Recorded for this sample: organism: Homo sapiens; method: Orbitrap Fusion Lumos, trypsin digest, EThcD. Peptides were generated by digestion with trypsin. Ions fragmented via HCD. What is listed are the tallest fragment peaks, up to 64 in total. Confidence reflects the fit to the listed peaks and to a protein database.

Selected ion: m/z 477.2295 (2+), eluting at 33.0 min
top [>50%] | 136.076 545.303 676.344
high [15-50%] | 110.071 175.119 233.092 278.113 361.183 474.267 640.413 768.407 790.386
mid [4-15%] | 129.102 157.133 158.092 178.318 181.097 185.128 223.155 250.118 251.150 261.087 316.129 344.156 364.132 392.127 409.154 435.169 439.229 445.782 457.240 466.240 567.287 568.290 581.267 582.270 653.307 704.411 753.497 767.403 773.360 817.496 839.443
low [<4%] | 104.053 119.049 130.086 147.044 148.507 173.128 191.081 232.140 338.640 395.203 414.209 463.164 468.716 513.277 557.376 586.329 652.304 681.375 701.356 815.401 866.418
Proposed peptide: YNMALGER (0.99)
Mods: none | Molecular formula: C40H64N12O13S | Monoisotopic mass: 952.4437 Da | Bonds covered: 6 of 7 | Precursor neutral mass: 952.444 Da
Fragment ions: immonium M = 104.053, immonium Y = 136.076, internal AL-CO = 157.133, y1-NH3 = 158.092, y1 = 175.119, internal AL = 185.128, a2 = 250.118, b2-NH3 = 261.087, b2 = 278.113, y3-NH3 = 344.156, y3 = 361.183, b3-NH3 = 392.127, b3 = 409.154, y4-NH3 = 457.240, b4-NH3 = 463.164, precursor-NH3^2 = 468.716, y4 = 474.267, y5 = 545.303, y6 = 676.344, y7-NH3 = 773.360, y7 = 790.386